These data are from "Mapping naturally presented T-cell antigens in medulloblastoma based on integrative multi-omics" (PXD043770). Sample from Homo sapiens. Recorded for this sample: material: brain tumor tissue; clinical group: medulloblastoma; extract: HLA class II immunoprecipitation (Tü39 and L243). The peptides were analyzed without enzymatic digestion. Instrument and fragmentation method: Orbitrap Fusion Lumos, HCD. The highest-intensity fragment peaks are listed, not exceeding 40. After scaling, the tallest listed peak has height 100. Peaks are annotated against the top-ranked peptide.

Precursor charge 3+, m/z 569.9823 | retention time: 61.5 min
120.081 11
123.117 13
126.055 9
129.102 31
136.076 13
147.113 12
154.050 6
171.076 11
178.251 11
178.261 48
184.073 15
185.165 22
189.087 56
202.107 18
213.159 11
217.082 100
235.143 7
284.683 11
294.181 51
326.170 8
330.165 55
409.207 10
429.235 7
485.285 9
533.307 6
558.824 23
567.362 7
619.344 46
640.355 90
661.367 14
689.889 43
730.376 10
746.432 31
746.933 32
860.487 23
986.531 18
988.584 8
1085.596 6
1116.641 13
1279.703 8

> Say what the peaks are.
120.081 is imm F, 129.102 is y(1)-H2O+, 136.076 is imm Y, 147.113 is y(1)+, 185.165 is LV-CO internal, 189.087 is a(2)+, 213.159 is LV internal, 217.082 is b(2)+, 294.181 is y(2)+, 326.170 is PLD internal, 330.165 is b(3)+, 409.207 is y(3)+, 429.235 is b(4)+, 558.824 is y(10)++, 619.344 is y(5)+, 640.355 is y(11)++, 689.889 is y(12)++, 730.376 is y(6)-NH3+, 746.432 is y(13)++, 746.933 is y(13)++ isotope, 860.487 is y(7)+, 988.584 is y(8)+, 1116.641 is y(10)+, 1279.703 is y(11)+

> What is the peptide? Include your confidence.
SELVYGAKLQPLDFK [0.99]

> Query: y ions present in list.
y1, y2, y3, y5, y7, y8, y10, y11, y12 and y13.

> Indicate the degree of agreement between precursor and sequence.
That is an error of +0.4 ppm, since the calculated m/z is 569.9821.

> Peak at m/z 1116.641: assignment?
Ion: y(10)+. m/z: 1116.641. Corresponds to the last 10 residues (GAKLQPLDFK), charge 1+.